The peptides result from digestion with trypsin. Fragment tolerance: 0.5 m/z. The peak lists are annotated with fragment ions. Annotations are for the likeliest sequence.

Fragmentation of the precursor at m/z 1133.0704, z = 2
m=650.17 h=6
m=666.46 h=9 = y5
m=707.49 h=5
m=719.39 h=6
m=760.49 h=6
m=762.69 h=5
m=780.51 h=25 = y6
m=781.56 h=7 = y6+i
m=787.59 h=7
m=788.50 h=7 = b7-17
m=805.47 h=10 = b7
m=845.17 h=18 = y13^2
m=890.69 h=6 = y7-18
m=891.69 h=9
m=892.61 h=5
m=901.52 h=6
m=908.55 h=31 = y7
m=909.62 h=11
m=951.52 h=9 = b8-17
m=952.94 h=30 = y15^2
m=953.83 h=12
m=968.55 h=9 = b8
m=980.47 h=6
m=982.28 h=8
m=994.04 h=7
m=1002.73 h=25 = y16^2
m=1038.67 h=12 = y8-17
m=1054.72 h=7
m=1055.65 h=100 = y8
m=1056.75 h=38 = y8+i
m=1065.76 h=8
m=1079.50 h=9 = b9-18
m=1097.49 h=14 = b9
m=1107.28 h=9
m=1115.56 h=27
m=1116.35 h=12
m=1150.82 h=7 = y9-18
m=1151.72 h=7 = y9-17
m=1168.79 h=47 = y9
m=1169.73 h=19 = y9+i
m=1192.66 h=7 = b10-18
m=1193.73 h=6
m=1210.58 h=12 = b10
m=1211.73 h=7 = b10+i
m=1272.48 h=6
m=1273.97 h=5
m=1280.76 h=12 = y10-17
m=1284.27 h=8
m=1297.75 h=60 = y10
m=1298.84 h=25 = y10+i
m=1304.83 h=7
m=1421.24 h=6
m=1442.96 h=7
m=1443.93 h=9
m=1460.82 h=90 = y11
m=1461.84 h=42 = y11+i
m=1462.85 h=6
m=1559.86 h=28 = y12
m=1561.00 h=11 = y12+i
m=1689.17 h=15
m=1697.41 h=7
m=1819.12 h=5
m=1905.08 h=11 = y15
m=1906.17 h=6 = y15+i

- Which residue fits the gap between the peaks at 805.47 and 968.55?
  With a residue mass of 163.06, tyrosine (Y) matches the gap of 163.08.

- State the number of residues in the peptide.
  Its length is 18 residues.

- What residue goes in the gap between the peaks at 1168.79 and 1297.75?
  gap=128.96; residue=glutamate (E); residue mass=129.04

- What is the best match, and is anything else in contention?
  FNVSEEVYEIFQNTMLK(+8)R(+10) (very high, 99%)

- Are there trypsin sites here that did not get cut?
  Missed sites: 0.